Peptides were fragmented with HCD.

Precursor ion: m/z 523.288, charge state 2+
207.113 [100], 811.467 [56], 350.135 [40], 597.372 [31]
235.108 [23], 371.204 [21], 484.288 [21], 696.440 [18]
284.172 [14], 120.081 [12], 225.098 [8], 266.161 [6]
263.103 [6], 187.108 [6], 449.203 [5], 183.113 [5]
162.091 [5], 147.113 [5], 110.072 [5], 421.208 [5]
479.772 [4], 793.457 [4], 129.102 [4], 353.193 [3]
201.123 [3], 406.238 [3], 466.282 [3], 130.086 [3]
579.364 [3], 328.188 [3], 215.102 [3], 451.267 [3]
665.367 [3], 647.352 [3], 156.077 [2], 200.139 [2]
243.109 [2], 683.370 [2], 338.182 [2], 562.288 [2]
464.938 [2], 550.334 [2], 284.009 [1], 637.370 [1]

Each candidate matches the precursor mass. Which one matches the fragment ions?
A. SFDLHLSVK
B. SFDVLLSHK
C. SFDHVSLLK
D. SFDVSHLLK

The answer is B. b and y ions matched in the spectrum: 7 for A, 13 for B, 7 for C and 9 for D.

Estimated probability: 99%
Interpreted peaks:
H immonium: 110.072
F immonium: 120.081
y1-H2O+: 129.102
y1-NH3+: 130.086
y1+: 147.113
internal-LS-H2O: 183.113
internal-DV-CO: 187.108
internal-LS: 201.123
a2+: 207.113
internal-DV: 215.102
internal-SH: 225.098
b2+: 235.108
internal-FD: 263.103
y2-H2O+: 266.161
y2+: 284.172
internal-DVL: 328.188
internal-LSH: 338.182
b3+: 350.135
y3-H2O+: 353.193
y3+: 371.204
y7++: 406.238
a4+: 421.208
b4+: 449.203
internal-LLSH: 451.267
y4-H2O+: 466.282
y8++: 479.772
y4+: 484.288
b5+: 562.288
y5-H2O+: 579.364
y5+: 597.372
y6+: 696.440
y7-H2O+: 793.457
y7+: 811.467